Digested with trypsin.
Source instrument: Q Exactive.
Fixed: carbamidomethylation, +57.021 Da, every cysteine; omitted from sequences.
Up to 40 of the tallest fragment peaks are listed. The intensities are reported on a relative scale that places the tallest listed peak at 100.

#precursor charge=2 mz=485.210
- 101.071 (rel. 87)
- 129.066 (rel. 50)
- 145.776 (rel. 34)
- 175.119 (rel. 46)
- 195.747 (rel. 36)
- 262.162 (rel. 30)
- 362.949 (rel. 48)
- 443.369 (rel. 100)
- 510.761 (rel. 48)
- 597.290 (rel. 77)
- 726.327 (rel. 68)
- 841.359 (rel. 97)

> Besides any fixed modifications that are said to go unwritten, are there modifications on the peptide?
No, nothing to report.

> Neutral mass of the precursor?
It comes to 968.405 Da, via (m/z − 1.00728) × 2.

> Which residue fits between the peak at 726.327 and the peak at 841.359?
The distance between the peaks is 115.032, which fits the residue mass of aspartate (D), 115.027.

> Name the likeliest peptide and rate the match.
GADECVYR
Match confidence: near certain, 99%

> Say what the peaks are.
a2	101.071
b2	129.066
y1	175.119
y4	597.290
y5	726.327
y6	841.359

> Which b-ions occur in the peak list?
b2.

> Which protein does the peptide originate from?
BIG2 domain-containing protein (HMPREF9195_01291, A0AA87NSU6, Treponema medium), residues 415 to 422.

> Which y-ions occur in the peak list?
y1, y4, y5 and y6.

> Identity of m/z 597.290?
The signal at m/z 597.290 corresponds to y4, namely the last 4 residues (CVYR), charge 1+.